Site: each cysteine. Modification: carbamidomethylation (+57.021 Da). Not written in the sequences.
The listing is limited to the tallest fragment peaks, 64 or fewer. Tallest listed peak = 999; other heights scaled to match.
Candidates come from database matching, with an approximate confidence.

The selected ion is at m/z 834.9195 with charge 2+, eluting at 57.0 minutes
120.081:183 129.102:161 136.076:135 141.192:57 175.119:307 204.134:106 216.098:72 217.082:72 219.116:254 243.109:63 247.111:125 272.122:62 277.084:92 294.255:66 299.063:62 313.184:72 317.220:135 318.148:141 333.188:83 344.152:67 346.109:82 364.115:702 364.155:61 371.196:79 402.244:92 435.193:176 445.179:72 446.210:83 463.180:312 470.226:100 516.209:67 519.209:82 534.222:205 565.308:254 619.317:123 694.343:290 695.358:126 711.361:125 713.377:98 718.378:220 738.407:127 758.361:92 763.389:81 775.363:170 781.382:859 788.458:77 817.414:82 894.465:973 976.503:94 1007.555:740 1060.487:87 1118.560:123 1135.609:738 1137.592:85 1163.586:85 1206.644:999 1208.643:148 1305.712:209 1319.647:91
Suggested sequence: SEM[+15.9949]VAQLLSEYNLR - confident
Calculated monoisotopic mass: 1667.8189 Da | Precursor mass error: +3.3 ppm | Explained intensity: 73% | Backbone bonds with an ion: 11 of 13 | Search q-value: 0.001 | Protein match: Protein translocase subunit SecA (CAUS1442_LOCUS10256, A0A7R9ZPN4) | Organism: Craspedostauros australis | Neutral mass: 1667.824 Da | Order not shown by the fragments: S1-E2, N12-L13
What each peak is: 136.076 is Y immonium, 175.119 is y1, 217.082 is b2, 219.116 is int. M[+15.9949]V-CO, 247.111 is int. M[+15.9949]V, 277.084 is int. EM[+15.9949], 313.184 is int. AQL, 318.148 is int. M[+15.9949]VA, 346.109 is b3-H2O, 364.115 is b3, 402.244 is y3, 435.193 is a4, 445.179 is b4-H2O, 463.180 is b4, 470.226 is b5-CH4SO, 516.209 is b5-H2O, 534.222 is b5, 565.308 is y4, 694.343 is y5, 711.361 is b7-CH4SO, 775.363 is b7, 781.382 is y6, 894.465 is y7, 1007.555 is y8, 1135.609 is y9, 1206.644 is y10, 1305.712 is y11

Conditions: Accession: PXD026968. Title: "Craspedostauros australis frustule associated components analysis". The sample was obtained from Craspedostauros australis. Sample conditions: material: frustule (cell wall) extract. Digestion was done with trypsin. Measured on Q Exactive HF.